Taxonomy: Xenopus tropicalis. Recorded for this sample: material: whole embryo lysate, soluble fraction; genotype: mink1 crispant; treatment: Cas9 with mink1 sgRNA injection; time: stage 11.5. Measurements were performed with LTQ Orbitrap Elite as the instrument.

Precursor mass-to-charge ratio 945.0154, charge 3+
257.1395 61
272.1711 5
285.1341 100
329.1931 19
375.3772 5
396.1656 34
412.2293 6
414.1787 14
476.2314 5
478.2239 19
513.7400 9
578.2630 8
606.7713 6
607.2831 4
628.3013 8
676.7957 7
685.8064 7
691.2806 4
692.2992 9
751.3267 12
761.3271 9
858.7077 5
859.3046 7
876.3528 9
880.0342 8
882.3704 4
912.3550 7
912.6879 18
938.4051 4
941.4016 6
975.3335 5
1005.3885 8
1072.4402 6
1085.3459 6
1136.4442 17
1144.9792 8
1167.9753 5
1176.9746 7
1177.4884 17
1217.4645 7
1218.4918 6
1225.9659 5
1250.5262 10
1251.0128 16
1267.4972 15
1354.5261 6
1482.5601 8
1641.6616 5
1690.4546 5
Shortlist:
1. HFESTGRAS[+79.9663]AEGASMMEDS[+79.9663]SEM[+15.9949]GPR [45%]
2. HFES[+79.9663]TGRASAEGASMMEDS[+79.9663]SEM[+15.9949]GPR [35%]
3. HFEST[+79.9663]GRASAEGASMMEDS[+79.9663]SEM[+15.9949]GPR [10%]
Neutral mass: 2832.024 Da
Assigned peaks for the leading candidate:
- 272.1711: y2 +PR
- 329.1931: y3 +G
- 476.2314: y4 +M[+15.9949]
- 692.2992: y6 +SE
- 859.3046: y7 +S[+79.9663]
- 285.1341: b2 +HF
- 414.1787: b3 +E
- 691.2806: b13^2+
- 412.2293: y4-64
- 628.3013: y6-64
- 761.3271: y7-98
- 876.3528: y8-98
- 1005.3885: y9-98
- 1085.3459: y9-18
- 1136.4442: y10-98
- 1267.4972: y11-98
- 1354.5261: y12-98
- 1482.5601: y14-98
- 1225.9659: y23-98^2+
- 396.1656: b3-18
- 478.2239: b9-98^2+
- 513.7400: b10-98^2+
- 578.2630: b11-98^2+
- 606.7713: b12-98^2+
- 685.8064: b14-98^2+
- 751.3267: b15-98^2+
- 257.1395: a2
- 912.3550: parent-98^3+
- 607.2831: b12-98^2+ iso1
- 912.6879: parent-98^3+ iso1